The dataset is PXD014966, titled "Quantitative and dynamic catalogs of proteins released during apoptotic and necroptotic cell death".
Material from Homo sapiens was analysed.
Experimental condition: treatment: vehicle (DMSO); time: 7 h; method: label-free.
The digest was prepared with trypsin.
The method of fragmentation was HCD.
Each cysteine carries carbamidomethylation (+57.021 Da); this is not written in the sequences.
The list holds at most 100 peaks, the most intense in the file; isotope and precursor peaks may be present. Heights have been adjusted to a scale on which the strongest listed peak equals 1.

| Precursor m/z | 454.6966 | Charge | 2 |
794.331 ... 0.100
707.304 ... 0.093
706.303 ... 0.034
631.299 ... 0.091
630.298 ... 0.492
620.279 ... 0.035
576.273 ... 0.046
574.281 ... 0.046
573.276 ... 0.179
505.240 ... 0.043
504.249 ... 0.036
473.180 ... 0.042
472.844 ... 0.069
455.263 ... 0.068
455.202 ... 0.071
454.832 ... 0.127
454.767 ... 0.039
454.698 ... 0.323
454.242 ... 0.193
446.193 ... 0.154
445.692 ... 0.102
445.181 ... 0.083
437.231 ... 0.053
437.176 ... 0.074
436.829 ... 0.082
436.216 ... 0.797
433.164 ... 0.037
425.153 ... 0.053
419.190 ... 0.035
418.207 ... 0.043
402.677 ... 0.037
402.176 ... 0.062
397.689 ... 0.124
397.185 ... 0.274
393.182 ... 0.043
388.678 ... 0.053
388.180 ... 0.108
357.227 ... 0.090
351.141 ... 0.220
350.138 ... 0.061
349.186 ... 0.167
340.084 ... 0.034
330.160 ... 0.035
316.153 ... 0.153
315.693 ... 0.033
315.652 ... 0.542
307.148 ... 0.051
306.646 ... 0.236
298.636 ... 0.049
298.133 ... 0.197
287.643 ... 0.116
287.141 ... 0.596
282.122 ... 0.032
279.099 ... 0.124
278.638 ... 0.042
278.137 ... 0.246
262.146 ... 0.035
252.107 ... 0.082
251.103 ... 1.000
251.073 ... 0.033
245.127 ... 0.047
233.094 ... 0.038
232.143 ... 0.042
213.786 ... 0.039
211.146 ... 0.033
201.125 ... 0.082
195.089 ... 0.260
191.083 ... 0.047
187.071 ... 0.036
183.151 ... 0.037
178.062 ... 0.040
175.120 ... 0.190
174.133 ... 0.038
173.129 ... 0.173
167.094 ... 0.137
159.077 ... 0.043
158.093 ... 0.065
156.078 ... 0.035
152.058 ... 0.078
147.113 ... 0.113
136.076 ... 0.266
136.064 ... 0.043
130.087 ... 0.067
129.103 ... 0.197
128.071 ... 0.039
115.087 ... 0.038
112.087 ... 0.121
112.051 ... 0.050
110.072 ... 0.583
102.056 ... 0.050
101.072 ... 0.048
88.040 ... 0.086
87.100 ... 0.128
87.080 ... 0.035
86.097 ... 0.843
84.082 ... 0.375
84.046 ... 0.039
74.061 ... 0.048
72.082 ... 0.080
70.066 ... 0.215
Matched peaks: 88.040 [a1+], 110.072 [H immonium], 112.087 [R-NH3 immonium], 136.076 [Y immonium], 158.093 [y1-NH3+], 167.094 [GH-CO internal], 175.120 [y1+], 195.089 [GH internal], 245.127 [y2-NH3+], 251.103 [a2+], 252.107 [a2+ iso1], 278.137 [y5-H2O++], 278.638 [y5-H2O++ iso1], 279.099 [b2+], 282.122 [GHS internal], 287.141 [y5++], 287.643 [y5++ iso1], 306.646 [y6-H2O++], 307.148 [y6-H2O++ iso1], 315.652 [y6++], 316.153 [y6++ iso1], 349.186 [y3+], 388.180 [y7-H2O++], 388.678 [y7-H2O++ iso1], 397.185 [y7++], 397.689 [y7++ iso1], 418.207 [y4-H2O+], 419.190 [y4-NH3+], 436.216 [y4+], 445.181 [a4+], 445.692 [precursor-H2O++], 454.698 [precursor++], 455.202 [precursor++ iso1], 473.180 [b4+], 573.276 [y5+], 574.281 [y5+ iso1], 630.298 [y6+], 631.299 [y6+ iso1]
Hits:
1. DYGHSSSR: 0.99
Chemical formula: C36H53N13O15; Calculated mass: 907.3784 Da; Precursor mass error: +0.3 ppm; Explained intensity: 60%